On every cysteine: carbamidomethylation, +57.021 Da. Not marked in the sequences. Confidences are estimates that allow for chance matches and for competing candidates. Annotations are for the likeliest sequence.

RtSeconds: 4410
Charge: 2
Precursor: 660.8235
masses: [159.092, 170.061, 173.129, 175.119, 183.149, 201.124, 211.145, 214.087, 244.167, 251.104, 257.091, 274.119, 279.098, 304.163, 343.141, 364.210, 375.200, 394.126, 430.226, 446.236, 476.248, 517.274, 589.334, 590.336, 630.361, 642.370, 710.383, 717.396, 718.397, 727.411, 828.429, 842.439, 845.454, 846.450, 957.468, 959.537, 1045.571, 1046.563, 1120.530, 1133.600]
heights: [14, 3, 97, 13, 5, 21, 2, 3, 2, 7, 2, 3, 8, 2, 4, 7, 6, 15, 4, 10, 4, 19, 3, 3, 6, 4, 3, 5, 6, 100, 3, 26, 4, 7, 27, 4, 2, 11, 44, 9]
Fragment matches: 175.119 is y1 +R | 304.163 is y2 +E | 375.200 is y3 +A | 446.236 is y4 +A | 517.274 is y5 +A | 630.361 is y6 +I | 727.411 is y7 +P | 364.210 is y7++ | 842.439 is y8 +D | 957.468 is y9 +D | 1120.530 is y10 +Y | 201.124 is b2 +SI | 710.383 is y7-NH3 | 173.129 is a2 | 183.149 is PI-CO internal | 211.145 is PI internal | 251.104 is YD-CO internal | 279.098 is YD internal | 394.126 is YDD internal
Sequence: SIYDDPIAAAER
Est. probability: 0.99
Mods: none | Elemental formula: C57H89N15O21 | Precursor mass error: -2.5 ppm | Bonds covered: 10 of 11 | Protein match: Myofilin variant A (778476, A0A8R2C704) | Protein positions: 61-72 | Species: Bombyx mori | Stretches of unproven order: S1-I2
Further peaks fit a co-eluting peptide: WSSLQQLTAER/2 at m/z 659.84, with 274.119 is b2 | 476.248 is y4 | 589.334 is y5 | 717.396 is y6 | 845.454 is y7 | 1045.571 is y9

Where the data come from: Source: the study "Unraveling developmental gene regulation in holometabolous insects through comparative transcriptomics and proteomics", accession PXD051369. The origin of the sample is Bombyx mori. Recorded for this sample: material: whole animal; time: pupa, day 3 post-pupation; stage: pupa. Digestion protease: trypsin. MS2 spectra: HCD, acquired on Orbitrap Exploris 480.